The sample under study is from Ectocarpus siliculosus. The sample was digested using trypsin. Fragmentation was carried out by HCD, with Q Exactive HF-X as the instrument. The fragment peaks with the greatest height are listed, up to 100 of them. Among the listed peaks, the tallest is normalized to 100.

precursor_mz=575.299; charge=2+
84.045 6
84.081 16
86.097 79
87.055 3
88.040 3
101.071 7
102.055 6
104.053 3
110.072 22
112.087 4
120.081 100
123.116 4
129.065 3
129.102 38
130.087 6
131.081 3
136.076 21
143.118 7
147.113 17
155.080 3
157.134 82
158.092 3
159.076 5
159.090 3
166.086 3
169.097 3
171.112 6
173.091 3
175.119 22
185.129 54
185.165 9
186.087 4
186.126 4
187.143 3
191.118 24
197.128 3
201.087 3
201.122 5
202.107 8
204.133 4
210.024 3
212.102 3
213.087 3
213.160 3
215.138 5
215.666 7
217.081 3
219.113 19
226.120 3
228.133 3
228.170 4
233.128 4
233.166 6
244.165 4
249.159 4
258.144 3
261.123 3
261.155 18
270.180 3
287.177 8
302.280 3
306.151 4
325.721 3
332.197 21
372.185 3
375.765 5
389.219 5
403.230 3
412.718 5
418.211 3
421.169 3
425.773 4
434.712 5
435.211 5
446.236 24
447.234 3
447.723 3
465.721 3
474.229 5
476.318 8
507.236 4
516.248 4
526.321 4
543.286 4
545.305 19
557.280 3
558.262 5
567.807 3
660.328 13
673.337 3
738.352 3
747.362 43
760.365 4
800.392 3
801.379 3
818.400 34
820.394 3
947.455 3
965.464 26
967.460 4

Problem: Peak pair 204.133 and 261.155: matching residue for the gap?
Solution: Observed 57.022, residue mass 57.021, matched to glycine (G).

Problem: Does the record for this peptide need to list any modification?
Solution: No, none.

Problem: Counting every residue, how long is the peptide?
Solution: It contains 12 residues.

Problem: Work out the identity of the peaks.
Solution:
  120.081 Imm-F
  157.134 a2
  86.097 Imm-L/I
  185.129 b2
  747.362 y8
  129.102 y1-H2O
  818.400 y9
  965.464 y10
  446.236 y5
  191.118 FA-CO internal
  332.197 b3
  545.305 y6
  219.113 FA internal
  261.155 y3
  147.113 y1
  84.081 Imm-K-NH3
  660.328 y7
  101.071 Imm-Q
  84.045 Imm-Q-NH3
  130.087 y1-NH3
  389.219 y4
  159.076 AS internal
  474.229 y10-H2O(2+)
  204.133 y2
  186.087 GQ internal
  421.169 FASD internal
  131.081 AS-CO internal
  403.230 b4
  88.040 Imm-D
  372.185 y4-NH3
  800.392 y9-H2O
  947.455 y10-H2O
  158.092 GQ-CO internal
  801.379 y9-NH3

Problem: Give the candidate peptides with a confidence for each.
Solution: ALFASDVGQGGK (high, 99%)

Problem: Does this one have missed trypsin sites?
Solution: It has none.

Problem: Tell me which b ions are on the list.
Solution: b2, b3 and b4.

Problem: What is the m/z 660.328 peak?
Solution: mz=660.328; ion=y7; description=the last 7 residues (DVGQGGK), charge 1+

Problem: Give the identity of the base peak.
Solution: At m/z 120.081 the ion is Imm-F, which denotes the immonium ion of phenylalanine.